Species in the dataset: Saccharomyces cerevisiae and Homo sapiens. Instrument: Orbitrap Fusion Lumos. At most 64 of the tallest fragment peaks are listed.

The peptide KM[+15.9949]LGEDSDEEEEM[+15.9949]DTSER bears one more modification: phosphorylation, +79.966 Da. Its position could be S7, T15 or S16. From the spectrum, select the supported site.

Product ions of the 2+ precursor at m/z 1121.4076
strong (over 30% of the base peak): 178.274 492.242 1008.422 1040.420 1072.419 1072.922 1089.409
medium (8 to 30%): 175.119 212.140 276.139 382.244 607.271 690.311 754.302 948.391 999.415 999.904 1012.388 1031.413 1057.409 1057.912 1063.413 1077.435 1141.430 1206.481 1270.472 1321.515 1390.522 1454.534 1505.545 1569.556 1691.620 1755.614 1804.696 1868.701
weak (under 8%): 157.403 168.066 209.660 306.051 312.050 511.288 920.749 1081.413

The answer is S7, corresponding to KM[+15.9949]LGEDS[+79.9663]DEEEEM[+15.9949]DTSER. The modification must be on S7, not on T15, to fit y4 at 492.242, y5 at 607.271 and y9 at 1141.430. S7 fits y4 at 492.242, y5 at 607.271 and y9 at 1141.430; the alternative, S16, fails to.

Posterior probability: 99%
Matched peaks: 175.119: y1, 212.140: b2-64, 276.139: b2, 382.244: b4-64, 492.242: y4, 511.288: b5-64, 607.271: y5, 690.311: b6, 754.302: y6, 948.391: y8-64, 1012.388: y8, 1072.419: precursor-98^2, 1072.922: precursor-98^2 iso1, 1077.435: y9-64, 1089.409: precursor-64^2, 1141.430: y9, 1206.481: y10-64, 1270.472: y10, 1321.515: y11-64, 1390.522: b12-98, 1454.534: y12-98, 1569.556: y13-98, 1755.614: y15-98, 1868.701: y16-98